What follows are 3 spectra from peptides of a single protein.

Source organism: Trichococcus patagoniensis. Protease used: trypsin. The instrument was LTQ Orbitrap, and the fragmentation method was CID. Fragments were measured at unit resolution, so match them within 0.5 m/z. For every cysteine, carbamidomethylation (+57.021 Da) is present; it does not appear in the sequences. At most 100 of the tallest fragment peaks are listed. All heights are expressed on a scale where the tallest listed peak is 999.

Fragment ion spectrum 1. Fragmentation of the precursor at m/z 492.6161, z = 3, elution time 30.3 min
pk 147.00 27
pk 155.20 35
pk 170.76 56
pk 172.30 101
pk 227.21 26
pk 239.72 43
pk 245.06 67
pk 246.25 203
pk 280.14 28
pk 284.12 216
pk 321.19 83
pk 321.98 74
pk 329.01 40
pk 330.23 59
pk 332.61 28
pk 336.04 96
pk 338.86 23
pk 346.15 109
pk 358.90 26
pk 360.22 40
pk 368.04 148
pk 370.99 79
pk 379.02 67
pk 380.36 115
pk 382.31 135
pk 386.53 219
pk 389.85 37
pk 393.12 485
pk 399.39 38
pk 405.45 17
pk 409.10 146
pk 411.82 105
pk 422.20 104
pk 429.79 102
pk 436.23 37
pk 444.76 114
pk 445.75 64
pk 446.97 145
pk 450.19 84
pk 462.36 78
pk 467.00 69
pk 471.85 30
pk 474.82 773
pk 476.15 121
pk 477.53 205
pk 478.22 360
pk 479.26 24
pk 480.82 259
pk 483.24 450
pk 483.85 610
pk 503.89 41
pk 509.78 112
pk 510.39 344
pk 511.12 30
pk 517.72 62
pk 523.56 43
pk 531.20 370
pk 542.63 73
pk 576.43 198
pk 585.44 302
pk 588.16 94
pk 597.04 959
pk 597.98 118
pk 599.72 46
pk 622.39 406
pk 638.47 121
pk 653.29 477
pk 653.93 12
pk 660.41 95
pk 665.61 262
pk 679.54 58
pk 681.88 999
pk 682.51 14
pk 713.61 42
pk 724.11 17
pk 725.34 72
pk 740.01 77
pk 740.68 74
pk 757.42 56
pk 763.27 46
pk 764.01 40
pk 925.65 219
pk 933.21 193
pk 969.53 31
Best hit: IGLMGIKPTYPSAK
How sure: high
Matched peaks:
681.88  y13(2+)
597.04  y11(2+)
653.29  y12(2+)
531.20  y10(2+)
585.44  b6
665.61  b13(2+)
284.12  b3
382.31  y7(2+)
763.27  y7
713.61  b7
147.00  y1

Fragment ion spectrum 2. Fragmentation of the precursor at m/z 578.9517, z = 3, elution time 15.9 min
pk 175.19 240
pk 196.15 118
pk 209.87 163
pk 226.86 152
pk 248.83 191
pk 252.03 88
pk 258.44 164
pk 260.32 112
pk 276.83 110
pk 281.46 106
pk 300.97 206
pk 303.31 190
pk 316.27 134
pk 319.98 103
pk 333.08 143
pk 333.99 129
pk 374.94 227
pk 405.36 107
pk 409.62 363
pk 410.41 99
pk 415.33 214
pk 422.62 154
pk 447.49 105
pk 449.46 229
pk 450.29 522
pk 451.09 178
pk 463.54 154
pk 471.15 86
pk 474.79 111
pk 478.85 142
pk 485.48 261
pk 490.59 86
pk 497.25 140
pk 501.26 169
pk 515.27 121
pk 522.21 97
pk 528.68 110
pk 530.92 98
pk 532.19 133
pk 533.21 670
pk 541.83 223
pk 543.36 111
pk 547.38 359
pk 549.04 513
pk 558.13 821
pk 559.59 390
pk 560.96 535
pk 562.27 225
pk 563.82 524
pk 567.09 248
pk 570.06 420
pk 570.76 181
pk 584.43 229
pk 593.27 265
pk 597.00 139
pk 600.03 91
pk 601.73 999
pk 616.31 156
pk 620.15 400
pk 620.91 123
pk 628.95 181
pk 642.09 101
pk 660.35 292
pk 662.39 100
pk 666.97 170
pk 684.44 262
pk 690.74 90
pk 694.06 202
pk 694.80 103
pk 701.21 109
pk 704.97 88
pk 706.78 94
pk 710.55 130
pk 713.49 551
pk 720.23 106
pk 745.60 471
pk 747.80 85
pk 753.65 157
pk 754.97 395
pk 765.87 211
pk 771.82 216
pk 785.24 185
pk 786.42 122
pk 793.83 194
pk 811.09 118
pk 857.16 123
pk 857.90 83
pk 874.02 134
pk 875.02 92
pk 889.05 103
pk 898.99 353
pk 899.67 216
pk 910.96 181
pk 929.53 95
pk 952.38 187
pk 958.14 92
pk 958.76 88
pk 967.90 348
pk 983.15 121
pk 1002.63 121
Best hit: LLKNEDGESESMVQR
How sure: high
Matched peaks:
601.73  b11(2+)
558.13  b10(2+)
533.21  y4
713.49  b6
450.29  b8(2+)
620.15  y5
754.97  y13(2+)
175.19  y1
303.31  y2
690.74  y12(2+)

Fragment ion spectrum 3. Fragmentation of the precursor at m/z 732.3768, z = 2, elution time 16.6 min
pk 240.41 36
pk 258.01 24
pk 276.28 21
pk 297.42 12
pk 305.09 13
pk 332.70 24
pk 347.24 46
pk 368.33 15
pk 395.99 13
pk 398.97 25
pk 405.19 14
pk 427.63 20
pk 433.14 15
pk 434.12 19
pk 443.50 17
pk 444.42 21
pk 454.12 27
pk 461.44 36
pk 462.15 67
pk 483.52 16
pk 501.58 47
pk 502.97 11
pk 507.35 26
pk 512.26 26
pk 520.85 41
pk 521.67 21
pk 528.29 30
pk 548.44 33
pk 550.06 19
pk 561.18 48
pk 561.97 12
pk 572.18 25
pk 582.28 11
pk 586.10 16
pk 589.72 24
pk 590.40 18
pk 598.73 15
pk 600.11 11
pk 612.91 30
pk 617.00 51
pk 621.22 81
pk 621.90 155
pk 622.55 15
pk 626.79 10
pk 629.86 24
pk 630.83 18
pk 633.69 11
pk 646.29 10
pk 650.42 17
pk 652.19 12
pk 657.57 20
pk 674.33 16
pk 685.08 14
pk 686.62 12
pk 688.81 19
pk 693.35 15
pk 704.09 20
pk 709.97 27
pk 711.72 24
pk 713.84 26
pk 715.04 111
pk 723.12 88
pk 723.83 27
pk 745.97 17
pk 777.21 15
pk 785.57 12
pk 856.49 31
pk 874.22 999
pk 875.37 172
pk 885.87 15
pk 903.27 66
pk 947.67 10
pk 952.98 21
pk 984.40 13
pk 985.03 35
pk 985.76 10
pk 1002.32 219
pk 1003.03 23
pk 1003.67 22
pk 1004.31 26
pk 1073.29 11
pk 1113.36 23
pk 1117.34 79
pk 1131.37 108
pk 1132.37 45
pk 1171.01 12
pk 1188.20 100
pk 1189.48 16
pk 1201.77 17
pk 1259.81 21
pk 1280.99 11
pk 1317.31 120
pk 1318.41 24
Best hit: GFQEKPSETLAEK
How sure: high
Matched peaks:
874.22  y8
1002.32  y9
875.37  y8+i
1317.31  b12
1131.37  y10
1188.20  b11
723.12  prec-H2O(2+)
621.22  y11-H2O(2+)
1117.34  b10
462.15  b4
903.27  b8
561.18  y5
501.58  y9(2+)
1132.37  y10+i
1004.31  b9
572.18  b5-H2O
1318.41  b12+i
258.01  y2-H2O
1113.36  y10-H2O

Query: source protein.
Mannose-1-phosphate guanylyltransferase (C8U37_10250, A0A2T5IQ47).

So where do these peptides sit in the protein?
LLKNEDGESESMVQR (29-43), IGLMGIKPTYPSAK (142-155), GFQEKPSETLAEK (170-182).

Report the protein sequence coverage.
10% of the protein: 42 of 442 residues.